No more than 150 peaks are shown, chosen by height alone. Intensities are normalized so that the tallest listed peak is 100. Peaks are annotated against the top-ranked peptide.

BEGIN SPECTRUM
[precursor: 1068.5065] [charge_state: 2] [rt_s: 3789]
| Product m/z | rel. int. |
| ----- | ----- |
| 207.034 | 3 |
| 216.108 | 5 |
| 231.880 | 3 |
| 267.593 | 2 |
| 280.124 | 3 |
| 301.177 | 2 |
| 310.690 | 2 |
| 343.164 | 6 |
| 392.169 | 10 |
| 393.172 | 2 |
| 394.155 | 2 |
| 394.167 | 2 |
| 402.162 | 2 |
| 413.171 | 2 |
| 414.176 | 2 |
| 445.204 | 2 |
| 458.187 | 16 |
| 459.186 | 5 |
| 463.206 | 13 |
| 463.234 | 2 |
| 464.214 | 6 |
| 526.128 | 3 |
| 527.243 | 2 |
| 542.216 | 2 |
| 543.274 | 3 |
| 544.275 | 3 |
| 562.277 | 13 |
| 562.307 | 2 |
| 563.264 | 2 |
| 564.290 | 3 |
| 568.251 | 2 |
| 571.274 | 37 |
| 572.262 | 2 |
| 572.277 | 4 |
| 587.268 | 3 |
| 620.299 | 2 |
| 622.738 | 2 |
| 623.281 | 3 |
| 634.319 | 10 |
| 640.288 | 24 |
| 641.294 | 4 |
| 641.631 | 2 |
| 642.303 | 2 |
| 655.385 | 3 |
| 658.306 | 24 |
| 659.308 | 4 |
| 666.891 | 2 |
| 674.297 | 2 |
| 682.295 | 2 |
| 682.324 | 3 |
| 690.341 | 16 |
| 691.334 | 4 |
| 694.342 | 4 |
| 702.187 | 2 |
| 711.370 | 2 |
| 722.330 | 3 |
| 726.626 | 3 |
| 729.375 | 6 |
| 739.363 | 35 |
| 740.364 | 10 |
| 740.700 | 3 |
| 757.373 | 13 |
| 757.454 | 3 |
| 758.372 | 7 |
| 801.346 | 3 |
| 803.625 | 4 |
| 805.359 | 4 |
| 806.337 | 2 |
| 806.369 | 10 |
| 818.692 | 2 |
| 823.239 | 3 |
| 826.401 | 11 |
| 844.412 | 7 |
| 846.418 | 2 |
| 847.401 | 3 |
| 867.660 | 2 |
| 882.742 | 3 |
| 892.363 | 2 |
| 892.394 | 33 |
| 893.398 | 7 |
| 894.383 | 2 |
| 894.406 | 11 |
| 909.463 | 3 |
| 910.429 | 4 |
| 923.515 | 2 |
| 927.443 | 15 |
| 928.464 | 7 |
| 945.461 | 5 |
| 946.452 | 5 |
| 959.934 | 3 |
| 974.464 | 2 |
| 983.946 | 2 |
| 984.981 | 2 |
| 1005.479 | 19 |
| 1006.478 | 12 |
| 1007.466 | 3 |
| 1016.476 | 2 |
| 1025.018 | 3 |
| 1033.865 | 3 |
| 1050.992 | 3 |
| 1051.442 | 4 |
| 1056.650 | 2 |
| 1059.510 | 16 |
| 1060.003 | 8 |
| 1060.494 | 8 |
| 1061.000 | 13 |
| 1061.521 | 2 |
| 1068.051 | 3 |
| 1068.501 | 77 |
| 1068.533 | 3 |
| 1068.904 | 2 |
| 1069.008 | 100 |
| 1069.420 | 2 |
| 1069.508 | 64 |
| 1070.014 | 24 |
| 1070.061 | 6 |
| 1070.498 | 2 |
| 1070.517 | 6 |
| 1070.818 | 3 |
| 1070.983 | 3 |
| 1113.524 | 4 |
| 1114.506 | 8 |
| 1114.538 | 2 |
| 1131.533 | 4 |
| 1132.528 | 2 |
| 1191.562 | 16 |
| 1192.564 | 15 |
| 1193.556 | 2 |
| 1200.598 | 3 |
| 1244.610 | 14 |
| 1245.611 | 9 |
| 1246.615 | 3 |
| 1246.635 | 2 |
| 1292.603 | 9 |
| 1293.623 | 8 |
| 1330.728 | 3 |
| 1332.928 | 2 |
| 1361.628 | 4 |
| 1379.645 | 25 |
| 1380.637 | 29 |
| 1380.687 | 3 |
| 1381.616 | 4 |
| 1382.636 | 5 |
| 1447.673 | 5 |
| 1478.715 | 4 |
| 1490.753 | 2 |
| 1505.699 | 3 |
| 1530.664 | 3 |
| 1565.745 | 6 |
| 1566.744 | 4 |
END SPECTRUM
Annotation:
392.169,y3
463.206,y4
562.277,y5
690.341,y7
805.359,y8
892.394,y9
1005.479,y10
1191.562,y11
1292.603,y12
1379.645,y13
1478.715,y14
1565.745,y15
343.164,b3
458.187,b4
571.274,b5
658.306,b6
757.373,b7
844.412,b8
945.461,b9
1131.533,b10
1244.610,b11
587.268,y11-H2O^2+
1361.628,y13-H2O
974.464,y19-H2O^2+
640.288,b6-H2O
739.363,b7-H2O
826.401,b8-H2O
927.443,b9-H2O
1113.524,b10-H2O
543.274,a5
729.375,a7
1059.510,prec-H2O^2+
1068.501,prec^2+
393.172,y3 M+1
459.186,b4 M+1
572.277,b5 M+1
641.294,b6-H2O M+1
642.303,b6-H2O M+2
659.308,b6 M+1
740.364,b7-H2O M+1
758.372,b7 M+1
893.398,y9 M+1
1006.478,y10 M+1
1060.003,prec-H2O^2+ M+1
1069.008,prec^2+ M+1
1069.508,prec^2+ M+2
1070.014,prec^2+ M+3
1132.528,b10 M+1
1192.564,y11 M+1
1245.611,b11 M+1
1246.615,b11 M+2
1380.637,y13 M+1
1566.744,y15 M+1
Ranking:
- (+57.02)-IGDDLSVSTWLSDGAVAGC(+57.02)R - moderate, 70%

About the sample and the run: Sample source (organism): Homo sapiens. The study asks which C-terminal tail residues of glucagon-family class B1 GPCRs (GCGR, GIPR, GLP-1R) become phosphorylated after agonist stimulation. In this bottom-up dataset, HEK293-derived cells transiently expressing FLAG-tagged GCGR or GIPR were stimulated for 10 min with 1 µM native peptide agonist or DMSO vehicle. In a further GCGR experiment, cells were treated with a biotinylated agonist or antagonist and the receptor was enriched on streptavidin. Receptors were immunoprecipitated or enriched and digested with trypsin for phosphopeptide quantification. The sample: strain: FreeStyle 293-F; material: cells; treatment: vehicle (DMSO); time: 10 min. Protease for the digest: trypsin.